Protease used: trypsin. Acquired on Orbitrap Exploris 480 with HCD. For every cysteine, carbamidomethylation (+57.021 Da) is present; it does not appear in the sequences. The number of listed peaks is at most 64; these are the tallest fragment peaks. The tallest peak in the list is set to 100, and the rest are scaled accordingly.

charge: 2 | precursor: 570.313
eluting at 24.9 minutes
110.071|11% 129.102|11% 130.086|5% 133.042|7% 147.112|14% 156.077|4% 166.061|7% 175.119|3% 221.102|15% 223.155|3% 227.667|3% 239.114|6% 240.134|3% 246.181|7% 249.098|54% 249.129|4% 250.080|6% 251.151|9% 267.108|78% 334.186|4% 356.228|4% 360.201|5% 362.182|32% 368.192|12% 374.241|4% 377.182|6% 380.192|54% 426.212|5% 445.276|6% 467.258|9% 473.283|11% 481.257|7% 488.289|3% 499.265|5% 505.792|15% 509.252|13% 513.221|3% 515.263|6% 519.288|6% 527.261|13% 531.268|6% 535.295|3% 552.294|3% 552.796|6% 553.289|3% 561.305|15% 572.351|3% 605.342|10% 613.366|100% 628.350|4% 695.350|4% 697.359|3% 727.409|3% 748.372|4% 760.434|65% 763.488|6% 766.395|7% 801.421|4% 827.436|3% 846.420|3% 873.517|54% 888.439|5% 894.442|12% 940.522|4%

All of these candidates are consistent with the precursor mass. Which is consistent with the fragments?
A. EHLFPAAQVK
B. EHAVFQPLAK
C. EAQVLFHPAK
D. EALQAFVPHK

EHLFPAAQVK, choice A.

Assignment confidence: 99%
Ions assigned:
  110.071 Imm-H
  129.102 y1-H2O
  130.086 y1-NH3
  147.112 y1
  223.155 int HL-CO
  239.114 a2
  240.134 int PAA
  246.181 y2
  249.098 b2-H2O
  251.151 int HL
  267.108 b2
  356.228 y3-H2O
  362.182 b3-H2O
  368.192 int PAAQ
  374.241 y3
  380.192 b3
  445.276 y4
  467.258 int PAAQV
  499.265 a4
  505.792 y9^2
  509.252 b4-H2O
  527.261 b4
  561.305 precursor-H2O^2
  613.366 y6
  695.350 b6
  748.372 b7-H2O
  760.434 y7
  873.517 y8
  894.442 b8